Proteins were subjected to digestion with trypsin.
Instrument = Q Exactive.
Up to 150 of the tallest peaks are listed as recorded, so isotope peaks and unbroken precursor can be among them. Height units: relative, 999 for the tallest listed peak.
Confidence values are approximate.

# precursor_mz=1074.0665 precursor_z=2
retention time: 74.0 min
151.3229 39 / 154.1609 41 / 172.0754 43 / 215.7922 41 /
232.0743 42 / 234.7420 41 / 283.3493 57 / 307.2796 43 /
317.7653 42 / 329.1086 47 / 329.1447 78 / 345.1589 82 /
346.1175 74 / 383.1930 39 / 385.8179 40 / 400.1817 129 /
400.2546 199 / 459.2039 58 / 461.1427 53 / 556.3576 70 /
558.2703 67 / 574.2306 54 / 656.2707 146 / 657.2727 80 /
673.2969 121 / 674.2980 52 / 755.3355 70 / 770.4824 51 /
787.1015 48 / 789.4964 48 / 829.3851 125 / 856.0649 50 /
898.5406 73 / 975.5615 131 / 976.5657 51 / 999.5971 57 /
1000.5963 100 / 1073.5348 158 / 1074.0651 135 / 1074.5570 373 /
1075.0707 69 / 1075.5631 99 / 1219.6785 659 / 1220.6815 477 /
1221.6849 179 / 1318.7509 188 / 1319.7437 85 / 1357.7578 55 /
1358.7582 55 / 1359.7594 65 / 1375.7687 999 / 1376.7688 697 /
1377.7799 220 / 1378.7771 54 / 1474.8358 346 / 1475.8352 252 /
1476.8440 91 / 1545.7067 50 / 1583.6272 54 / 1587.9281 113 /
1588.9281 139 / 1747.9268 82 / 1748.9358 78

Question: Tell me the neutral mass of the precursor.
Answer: Subtract 1.00728 from the m/z and multiply the result by 2: 2146.118 Da.

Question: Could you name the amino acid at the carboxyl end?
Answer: Lysine, K.

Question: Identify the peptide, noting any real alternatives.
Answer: VDNAC(+57.02)LVGVGYTQTLRPGVK (0.99)

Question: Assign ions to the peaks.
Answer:
m/z 232.0743: AC(+57.02) internal
m/z 329.1447: b3
m/z 345.1589: AC(+57.02)L internal
m/z 346.1175: NAC(+57.02) internal
m/z 400.1817: b4
m/z 400.2546: y4
m/z 459.2039: NAC(+57.02)L internal
m/z 461.1427: DNAC(+57.02) internal
m/z 556.3576: y5
m/z 656.2707: b6-NH3
m/z 657.2727: b6-NH3 13C
m/z 673.2969: b6
m/z 674.2980: b6 13C
m/z 755.3355: b7-NH3
m/z 770.4824: y7
m/z 829.3851: b8
m/z 898.5406: y8
m/z 999.5971: y9
m/z 1074.0651: precursor^2
m/z 1219.6785: y11
m/z 1220.6815: y11 13C
m/z 1221.6849: y11 13C2
m/z 1318.7509: y12
m/z 1319.7437: y12 13C
m/z 1357.7578: y13-H2O
m/z 1358.7582: y13-H2O 13C
m/z 1359.7594: y13-H2O 13C2
m/z 1375.7687: y13
m/z 1376.7688: y13 13C
m/z 1377.7799: y13 13C2
m/z 1378.7771: y13 13C3
m/z 1474.8358: y14
m/z 1475.8352: y14 13C
m/z 1476.8440: y14 13C2
m/z 1587.9281: y15
m/z 1588.9281: y15 13C

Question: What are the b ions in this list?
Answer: b3, b4, b6 and b8.

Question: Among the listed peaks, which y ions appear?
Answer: y4, y5, y7, y8, y9, y11, y12, y13, y14 and y15.

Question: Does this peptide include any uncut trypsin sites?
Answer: No missed sites.

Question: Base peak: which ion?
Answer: The peak at m/z 1375.7687 belongs to y13, i.e. the last 13 residues (GVGYTQTLRPGVK), charge 1+.